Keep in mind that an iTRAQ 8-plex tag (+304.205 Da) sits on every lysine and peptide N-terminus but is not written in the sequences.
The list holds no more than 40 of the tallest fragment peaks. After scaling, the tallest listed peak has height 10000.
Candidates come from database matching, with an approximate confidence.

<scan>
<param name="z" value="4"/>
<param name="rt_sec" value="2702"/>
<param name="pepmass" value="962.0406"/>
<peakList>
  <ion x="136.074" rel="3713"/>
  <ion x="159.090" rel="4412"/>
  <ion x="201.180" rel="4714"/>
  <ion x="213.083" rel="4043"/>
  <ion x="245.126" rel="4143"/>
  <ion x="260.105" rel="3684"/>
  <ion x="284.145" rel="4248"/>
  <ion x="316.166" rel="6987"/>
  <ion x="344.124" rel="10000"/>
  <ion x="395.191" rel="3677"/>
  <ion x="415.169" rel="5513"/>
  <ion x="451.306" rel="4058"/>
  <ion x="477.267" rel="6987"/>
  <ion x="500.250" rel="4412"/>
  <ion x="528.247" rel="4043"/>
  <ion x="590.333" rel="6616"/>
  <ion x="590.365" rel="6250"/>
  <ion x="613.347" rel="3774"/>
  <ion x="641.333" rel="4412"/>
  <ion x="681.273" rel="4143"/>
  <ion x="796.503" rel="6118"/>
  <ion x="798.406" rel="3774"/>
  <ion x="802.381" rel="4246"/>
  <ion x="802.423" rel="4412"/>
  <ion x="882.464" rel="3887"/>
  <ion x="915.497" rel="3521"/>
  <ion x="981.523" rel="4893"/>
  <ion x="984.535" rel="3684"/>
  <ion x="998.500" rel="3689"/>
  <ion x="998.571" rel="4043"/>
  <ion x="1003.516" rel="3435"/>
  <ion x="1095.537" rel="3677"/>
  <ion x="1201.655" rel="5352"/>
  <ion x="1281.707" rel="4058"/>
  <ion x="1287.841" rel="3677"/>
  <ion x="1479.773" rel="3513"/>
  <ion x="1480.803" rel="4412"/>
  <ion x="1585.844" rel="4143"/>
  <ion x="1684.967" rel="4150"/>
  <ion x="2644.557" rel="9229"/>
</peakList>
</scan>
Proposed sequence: GDIPDLSQAPSSLLDALEQHLASLEGKK
Confidence in the match: 0.60
Observed mass: 3844.133 Da
Peak identities:
mz,ion
477.27,b2
802.42,b5
915.50,b6
984.54,b7-H2O
1201.66,b9
1585.84,b13
1684.97,y26 2+
2644.56,y19

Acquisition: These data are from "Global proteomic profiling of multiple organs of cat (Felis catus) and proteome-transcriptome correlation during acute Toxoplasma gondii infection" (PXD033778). The sample comes from Felis catus. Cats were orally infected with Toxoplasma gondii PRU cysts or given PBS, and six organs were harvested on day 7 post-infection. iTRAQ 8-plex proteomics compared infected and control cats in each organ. Protease for the digest: trypsin. The instrument in this experiment was TripleTOF 5600.